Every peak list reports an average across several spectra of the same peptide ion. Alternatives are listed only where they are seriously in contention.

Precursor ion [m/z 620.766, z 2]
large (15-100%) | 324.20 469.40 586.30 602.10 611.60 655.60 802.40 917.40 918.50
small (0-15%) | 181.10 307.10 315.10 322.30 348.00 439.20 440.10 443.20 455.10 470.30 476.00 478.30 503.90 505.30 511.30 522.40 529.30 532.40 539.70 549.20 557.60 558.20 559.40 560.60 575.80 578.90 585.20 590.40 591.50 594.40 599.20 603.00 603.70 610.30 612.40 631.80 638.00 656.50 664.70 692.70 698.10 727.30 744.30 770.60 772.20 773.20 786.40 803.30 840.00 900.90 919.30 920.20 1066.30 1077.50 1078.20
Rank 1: YC(+57.02)DFWFFR
Match confidence: 0.99
Close rivals: none close
Modified residues: carbamidomethylation on C2
Chemical formula: C62H73N13O13S
Theoretical neutral mass: 1239.5172 Da
Matched intensity: 62%
Protein match: NuA4 acetyltransferase complex subunit Tra2 (tra2, Q10064)
Location: 3466-3473
Protein's organism: Schizosaccharomyces pombe
Residues whose order the peaks leave open: F7-R8
Fragment ions: 322.30 is y2; 469.40 is y3; 655.60 is y4; 802.40 is y5; 917.40 is y6; 1077.50 is y7; 324.20 is b2; 439.20 is b3; 586.30 is b4; 772.20 is b5; 611.60 is p-H2O++; 440.10 is b3 M+1; 470.30 is y3 M+1; 656.50 is y4 M+1; 773.20 is b5 M+1; 803.30 is y5 M+1; 918.50 is y6 M+1

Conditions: The sample material stems from Schizosaccharomyces pombe. Fragmentation type: CID. Expect fragment mass errors of up to 0.5 m/z.